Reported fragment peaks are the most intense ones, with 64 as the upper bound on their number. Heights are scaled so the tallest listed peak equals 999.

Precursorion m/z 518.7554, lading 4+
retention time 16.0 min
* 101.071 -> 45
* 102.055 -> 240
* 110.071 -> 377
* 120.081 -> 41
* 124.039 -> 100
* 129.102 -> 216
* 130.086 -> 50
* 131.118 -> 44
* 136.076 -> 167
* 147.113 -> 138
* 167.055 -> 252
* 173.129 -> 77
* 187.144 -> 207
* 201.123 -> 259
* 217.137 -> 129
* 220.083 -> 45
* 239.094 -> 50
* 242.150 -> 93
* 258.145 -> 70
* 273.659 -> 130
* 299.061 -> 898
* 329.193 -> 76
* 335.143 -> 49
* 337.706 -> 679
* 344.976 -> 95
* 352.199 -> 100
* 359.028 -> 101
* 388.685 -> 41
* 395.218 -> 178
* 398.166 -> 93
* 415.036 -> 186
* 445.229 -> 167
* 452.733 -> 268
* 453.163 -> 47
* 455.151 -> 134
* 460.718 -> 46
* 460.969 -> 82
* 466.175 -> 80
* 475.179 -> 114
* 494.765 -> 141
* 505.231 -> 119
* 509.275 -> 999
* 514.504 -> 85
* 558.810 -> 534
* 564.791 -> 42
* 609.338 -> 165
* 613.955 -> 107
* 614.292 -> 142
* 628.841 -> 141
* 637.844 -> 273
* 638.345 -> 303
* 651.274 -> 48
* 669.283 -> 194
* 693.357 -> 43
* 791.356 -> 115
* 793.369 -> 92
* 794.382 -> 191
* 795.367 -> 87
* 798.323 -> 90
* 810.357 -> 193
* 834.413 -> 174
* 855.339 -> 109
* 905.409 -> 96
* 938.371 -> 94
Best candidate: TLHSDDEGTVLDDSRARGK (prob. 0.99)
Modifications: none; Intensity explained: 57%; Protein: AH receptor-interacting protein (AIP, O00170); Location: 40-58; Observed mass: 2070.992 Da; Order taken from the database: T1-H3, S4-D6, S14-G18
Annotated peaks: 102.055 -> immonium E | 110.071 -> immonium H | 129.102 -> y1-H2O | 130.086 -> y1-NH3 | 147.113 -> y1 | 173.129 -> internal-TV-CO | 187.144 -> a2 | 201.123 -> internal-TV | 258.145 -> internal-GTV | 329.193 -> y6-NH3^2 | 335.143 -> b6^2 | 337.706 -> y6^2 | 352.199 -> b3 | 395.218 -> y7^2 | 452.733 -> y8^2 | 455.151 -> internal-HSDD | 509.275 -> y9^2 | 514.504 -> precursor-NH3^4 | 558.810 -> y10^2 | 609.338 -> y11^2 | 628.841 -> y12-H2O^2 | 637.844 -> y12^2 | 638.345 -> y12^2 iso1 | 651.274 -> b6-H2O | 669.283 -> b6 | 693.357 -> y13-H2O^2 | 798.323 -> b7 | 855.339 -> b8

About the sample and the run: Organism of origin: Homo sapiens. The sample: method: Q Exactive, LC-MS/MS. Digest: trypsin. Fragmented by HCD.